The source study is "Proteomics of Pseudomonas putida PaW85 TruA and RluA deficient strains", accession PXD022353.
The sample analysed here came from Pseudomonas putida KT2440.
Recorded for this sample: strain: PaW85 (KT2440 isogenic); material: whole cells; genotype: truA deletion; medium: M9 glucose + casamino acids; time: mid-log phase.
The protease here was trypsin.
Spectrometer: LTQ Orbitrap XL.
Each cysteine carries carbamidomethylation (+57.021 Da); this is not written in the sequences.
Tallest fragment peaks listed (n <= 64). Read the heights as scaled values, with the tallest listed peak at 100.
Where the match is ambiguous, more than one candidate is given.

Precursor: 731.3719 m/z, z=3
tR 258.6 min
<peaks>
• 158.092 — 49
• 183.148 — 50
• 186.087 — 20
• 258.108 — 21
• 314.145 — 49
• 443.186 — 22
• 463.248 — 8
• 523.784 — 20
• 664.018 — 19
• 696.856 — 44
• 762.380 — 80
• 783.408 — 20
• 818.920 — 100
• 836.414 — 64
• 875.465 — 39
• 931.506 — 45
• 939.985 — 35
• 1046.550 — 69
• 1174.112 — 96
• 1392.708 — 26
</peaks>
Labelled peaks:
158.092,a2+
186.087,b2+
258.108,QE internal
314.145,b3+
443.186,b4+
696.856,y12++
762.380,y13++
818.920,y14++
875.465,y15++
931.506,y8+
939.985,y16++
1392.708,y12+
Rank 1: NAQEILMADFQALVRDTEK
Estimated probability: 0.90
Elemental formula: C94H154N26O32S
Calculated monoisotopic mass: 2191.0943 Da
Mass error: -0.2 ppm
Explained intensity: 61%
Backbone bonds with an ion: 7 of 18
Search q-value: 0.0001
Protein match: DUF883 domain-containing protein (PP_2105, Q88L30)
Location: 8-26
Species: Pseudomonas putida
Precursor neutral mass: 2191.094 Da
Order not shown by the fragments: N1-A2, A8-Q11, A12-K19